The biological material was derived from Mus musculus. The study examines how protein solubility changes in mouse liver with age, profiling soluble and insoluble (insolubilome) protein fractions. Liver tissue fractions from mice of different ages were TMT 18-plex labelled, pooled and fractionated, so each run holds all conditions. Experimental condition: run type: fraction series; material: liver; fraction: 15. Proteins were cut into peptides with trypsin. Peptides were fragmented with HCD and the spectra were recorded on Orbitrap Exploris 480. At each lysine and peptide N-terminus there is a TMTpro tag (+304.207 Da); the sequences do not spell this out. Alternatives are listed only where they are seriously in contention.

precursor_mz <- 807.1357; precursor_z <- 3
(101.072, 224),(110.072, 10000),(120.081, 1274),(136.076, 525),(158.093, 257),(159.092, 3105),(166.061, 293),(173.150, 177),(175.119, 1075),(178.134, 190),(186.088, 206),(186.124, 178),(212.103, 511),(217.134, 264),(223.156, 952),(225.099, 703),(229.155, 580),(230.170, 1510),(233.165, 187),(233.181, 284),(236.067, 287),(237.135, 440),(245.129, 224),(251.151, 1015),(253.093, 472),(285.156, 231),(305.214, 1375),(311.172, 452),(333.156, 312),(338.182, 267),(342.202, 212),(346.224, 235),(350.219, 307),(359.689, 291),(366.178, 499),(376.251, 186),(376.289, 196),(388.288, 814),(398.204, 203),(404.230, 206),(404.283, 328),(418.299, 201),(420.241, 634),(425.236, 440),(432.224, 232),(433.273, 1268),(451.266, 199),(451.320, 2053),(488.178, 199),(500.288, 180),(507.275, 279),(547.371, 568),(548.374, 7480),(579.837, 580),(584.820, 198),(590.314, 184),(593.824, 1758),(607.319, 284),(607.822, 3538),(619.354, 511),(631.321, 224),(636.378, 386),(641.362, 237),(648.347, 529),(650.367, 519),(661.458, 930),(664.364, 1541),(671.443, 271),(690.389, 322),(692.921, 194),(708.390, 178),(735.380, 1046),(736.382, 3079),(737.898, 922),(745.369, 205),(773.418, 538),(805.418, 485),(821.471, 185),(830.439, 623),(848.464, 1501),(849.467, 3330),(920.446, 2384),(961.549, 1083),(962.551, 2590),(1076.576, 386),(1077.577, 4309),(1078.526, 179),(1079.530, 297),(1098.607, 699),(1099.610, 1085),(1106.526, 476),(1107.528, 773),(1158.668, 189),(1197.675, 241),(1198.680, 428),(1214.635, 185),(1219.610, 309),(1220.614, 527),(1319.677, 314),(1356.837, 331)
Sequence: DSTQLLDHLFANVIPK (almost certain, 99%)
Mods: only the fixed ones | Chemical formula: C98[13C]14H181N23[15N]4O31 | Theoretical neutral mass: 2418.3768 Da | Error: +3.5 ppm | Share of listed intensity explained: 59% | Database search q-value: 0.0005 | From protein: Dimethylglycine dehydrogenase, mitochondrial (Dmgdh, Q9DBT9) | Location: 539-554 | Organism: Mus musculus | Order not fixed by the main ion series: T3-Q4
Fragment ions:
y1 +K	451.32
y2 +P	548.37
y3 +I	661.46
b1 +D	420.24
b2 +S	507.28
b4 +TQ	736.38
b5 +L	849.47
b6 +L	962.55
b7 +D	1077.58
b8 +H	1214.64
b8++	607.82
b9++ +L	664.36
b10++ +F	737.90
b11++ +A	773.42
b12++ +N	830.44
b3-H2O	590.31
a4	708.39
a5	821.47
internal-AN-CO	158.09
internal-AN	186.09
internal-HL-CO	223.16
internal-DH-CO	225.10
internal-HL	251.15
internal-DH	253.09
internal-ANV	285.16
internal-FAN	333.16
internal-LLD	342.20
internal-LDH	366.18
internal-FANV	432.22
immonium Q	101.07
immonium H	110.07
immonium F	120.08
cleaved tag	305.21